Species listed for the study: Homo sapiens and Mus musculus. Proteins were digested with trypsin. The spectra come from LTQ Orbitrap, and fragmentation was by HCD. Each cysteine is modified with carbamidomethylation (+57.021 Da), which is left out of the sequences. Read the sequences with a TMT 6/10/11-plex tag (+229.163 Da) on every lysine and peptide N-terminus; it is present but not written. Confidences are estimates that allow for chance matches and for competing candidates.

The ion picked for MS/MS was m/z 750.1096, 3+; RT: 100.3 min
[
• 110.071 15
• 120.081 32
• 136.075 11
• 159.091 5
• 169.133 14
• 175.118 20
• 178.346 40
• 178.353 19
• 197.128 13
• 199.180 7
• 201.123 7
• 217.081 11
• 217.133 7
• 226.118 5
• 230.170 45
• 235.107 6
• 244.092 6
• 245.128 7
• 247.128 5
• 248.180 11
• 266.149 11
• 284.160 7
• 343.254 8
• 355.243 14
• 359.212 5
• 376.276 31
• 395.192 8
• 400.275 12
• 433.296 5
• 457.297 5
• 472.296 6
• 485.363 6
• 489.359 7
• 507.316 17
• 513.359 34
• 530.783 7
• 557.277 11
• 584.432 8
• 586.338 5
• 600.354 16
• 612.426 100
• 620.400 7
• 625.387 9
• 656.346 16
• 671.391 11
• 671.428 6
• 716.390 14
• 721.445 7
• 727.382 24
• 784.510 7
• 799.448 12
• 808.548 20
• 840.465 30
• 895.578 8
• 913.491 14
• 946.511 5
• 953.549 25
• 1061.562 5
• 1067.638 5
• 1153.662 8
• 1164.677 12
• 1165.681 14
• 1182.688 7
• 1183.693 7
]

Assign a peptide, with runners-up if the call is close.
LGLVPVSEASIIIAVSSAHR, probability 0.99

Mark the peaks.
175.12 [y1] | 557.28 [y5] | 656.35 [y6] | 727.38 [y7] | 840.47 [y8] | 953.55 [y9] | 1153.66 [y11] | 343.25 [b1] | 400.28 [b2] | 513.36 [b3] | 612.43 [b4] | 808.55 [b6] | 895.58 [b7] | 1182.69 [b10] | 1164.68 [b10-H2O] | 485.36 [a3] | 584.43 [a4] | 169.13 [internal VP-CO] | 197.13 [internal VP] | 201.12 [internal SI] | 217.08 [internal SE] | 266.15 [internal PVS-H2O] | 284.16 [internal PVS] | 110.07 [imm H] | 230.17 [intact tag] | 1165.68 [b10-H2O 13C] | 1183.69 [b10 13C]
Further peaks fit a co-eluting peptide: EIQAQNFFSSFTLMK/3 at m/z 750.40, with 376.28 [y1] | 472.30 [b2] | 507.32 [y2] | 600.35 [b3] | 620.40 [y3] | 671.39 [b4] | 721.45 [y4] | 799.45 [b5] | 913.49 [b6]